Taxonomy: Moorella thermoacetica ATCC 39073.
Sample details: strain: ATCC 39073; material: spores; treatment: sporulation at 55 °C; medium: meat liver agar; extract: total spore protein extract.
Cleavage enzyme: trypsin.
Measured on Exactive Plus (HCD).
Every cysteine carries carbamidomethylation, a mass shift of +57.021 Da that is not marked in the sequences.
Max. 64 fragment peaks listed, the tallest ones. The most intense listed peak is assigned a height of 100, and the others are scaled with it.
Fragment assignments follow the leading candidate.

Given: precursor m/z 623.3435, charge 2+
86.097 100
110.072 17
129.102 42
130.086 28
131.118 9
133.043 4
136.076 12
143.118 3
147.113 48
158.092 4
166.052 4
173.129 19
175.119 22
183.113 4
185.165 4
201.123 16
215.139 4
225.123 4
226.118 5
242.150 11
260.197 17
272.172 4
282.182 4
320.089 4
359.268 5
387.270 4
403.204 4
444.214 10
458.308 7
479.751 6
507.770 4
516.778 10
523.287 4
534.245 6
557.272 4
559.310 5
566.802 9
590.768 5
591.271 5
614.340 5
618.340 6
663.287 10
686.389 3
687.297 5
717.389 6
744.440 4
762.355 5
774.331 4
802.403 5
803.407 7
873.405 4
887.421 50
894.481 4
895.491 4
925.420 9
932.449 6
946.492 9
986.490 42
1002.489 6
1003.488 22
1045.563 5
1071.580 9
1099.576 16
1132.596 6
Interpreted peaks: y1 (147.113), y2 (260.197), y3 (359.268), y6 (744.440), y8 (946.492), y9 (1045.563), y9²⁺ (523.287), y10 (1132.596), y10²⁺ (566.802), b2 (201.123), b8 (887.421), b8²⁺ (444.214), b9 (986.490), b10 (1099.576), y1-H2O (129.102), y1-NH3 (130.086), b2-H2O (183.113), b3-H2O (282.182), a2 (173.129), a10 (1071.580), p-H2O²⁺ (614.340), imm(L/I) (86.097)
Best candidate: LSVSDRNDVIK
Match confidence: 50%
Close rivals: LSVSDRNDVLK (confidence 50%)
Leucine and isoleucine cannot be told apart here.